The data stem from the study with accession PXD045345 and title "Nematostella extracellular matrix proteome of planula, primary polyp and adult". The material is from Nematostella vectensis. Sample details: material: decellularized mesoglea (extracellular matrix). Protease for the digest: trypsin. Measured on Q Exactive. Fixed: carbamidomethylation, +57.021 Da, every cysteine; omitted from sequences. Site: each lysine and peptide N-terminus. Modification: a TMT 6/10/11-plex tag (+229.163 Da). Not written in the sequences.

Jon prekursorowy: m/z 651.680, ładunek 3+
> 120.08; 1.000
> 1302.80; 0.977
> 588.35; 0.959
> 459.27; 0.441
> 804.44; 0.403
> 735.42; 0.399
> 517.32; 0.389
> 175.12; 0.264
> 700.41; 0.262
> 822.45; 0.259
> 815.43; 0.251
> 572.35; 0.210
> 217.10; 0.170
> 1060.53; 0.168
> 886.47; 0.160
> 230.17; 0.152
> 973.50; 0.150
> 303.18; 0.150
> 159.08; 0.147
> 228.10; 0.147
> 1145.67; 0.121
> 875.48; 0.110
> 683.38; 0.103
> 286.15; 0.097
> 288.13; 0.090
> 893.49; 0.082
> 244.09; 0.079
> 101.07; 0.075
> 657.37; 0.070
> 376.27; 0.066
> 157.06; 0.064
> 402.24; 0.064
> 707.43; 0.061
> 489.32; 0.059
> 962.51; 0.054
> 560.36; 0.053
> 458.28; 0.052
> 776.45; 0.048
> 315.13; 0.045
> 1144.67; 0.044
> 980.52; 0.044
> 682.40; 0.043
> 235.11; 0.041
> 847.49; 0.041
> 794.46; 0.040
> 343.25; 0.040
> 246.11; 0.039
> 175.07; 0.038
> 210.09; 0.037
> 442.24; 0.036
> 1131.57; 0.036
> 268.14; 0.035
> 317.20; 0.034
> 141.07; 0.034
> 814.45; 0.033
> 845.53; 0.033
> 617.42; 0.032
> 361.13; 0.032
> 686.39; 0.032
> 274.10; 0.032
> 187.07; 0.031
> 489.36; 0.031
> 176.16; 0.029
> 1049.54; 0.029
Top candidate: SSLAFSASSADQLGVQR, 99%
Calculated monoisotopic mass: 1952.0166 Da; Backbone bonds with an ion: 15 of 16; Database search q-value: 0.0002; Precursor neutral mass: 1952.018 Da
Fragment annotation:
- 101.07: imm Q
- 120.08: imm F
- 141.07: SA-H2O internal
- 157.06: SS-H2O internal
- 159.08: SA internal
- 175.07: SS internal
- 175.12: y1
- 187.07: AD internal
- 217.10: FS-H2O internal
- 228.10: SAS-H2O internal
- 230.17: intact tag
- 235.11: FS internal
- 244.09: DQ internal
- 246.11: SAS internal
- 274.10: SAD internal
- 286.15: y2-NH3
- 303.18: y2
- 315.13: ADQ internal
- 317.20: b1
- 361.13: SSAD internal
- 402.24: y3
- 442.24: y4-NH3
- 459.27: y4
- 489.32: a3
- 517.32: b3
- 560.36: a4
- 572.35: y5
- 588.35: b4
- 683.38: y6-NH3
- 700.41: y6
- 707.43: a5
- 735.42: b5
- 794.46: a6
- 804.44: b6-H2O
- 815.43: y7
- 822.45: b6
- 875.48: b7-H2O
- 886.47: y8
- 893.49: b7
- 962.51: b8-H2O
- 973.50: y9
- 980.52: b8
- 1049.54: b9-H2O
- 1060.53: y10
- 1131.57: y11